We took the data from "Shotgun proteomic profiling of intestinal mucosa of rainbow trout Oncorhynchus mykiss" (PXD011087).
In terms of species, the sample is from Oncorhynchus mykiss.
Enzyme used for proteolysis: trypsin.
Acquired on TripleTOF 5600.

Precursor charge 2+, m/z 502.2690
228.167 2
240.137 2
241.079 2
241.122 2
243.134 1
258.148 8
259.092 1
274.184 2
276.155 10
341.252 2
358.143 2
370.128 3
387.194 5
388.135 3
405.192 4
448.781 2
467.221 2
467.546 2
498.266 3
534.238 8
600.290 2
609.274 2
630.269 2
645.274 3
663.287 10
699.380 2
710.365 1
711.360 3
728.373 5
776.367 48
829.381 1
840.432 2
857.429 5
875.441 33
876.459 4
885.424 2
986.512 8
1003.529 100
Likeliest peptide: KVIEEEEK
Certainty: confident
Other possibilities: -
Modified residues: none; Formula: C43H74N10O17; Precursor mass error: +0.1 ppm; Share of listed intensity explained: 85%; Cleavages seen: 7 of 7; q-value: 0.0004; Observed mass: 1002.523 Da; Order taken from the database: none
Marked peaks: b2 = 228.167, internal IE = 243.134, y2-H2O = 258.148, internal EE = 259.092, y2 = 276.155, b3 = 341.252, y3-H2O = 387.194, internal EEE = 388.135, y3 = 405.192, y4 = 534.238, y5-H2O = 645.274, y5 = 663.287, b6-H2O = 710.365, b6-NH3 = 711.360, b6 = 728.373, y6 = 776.367, b7 = 857.429, y7 = 875.441, p = 1003.529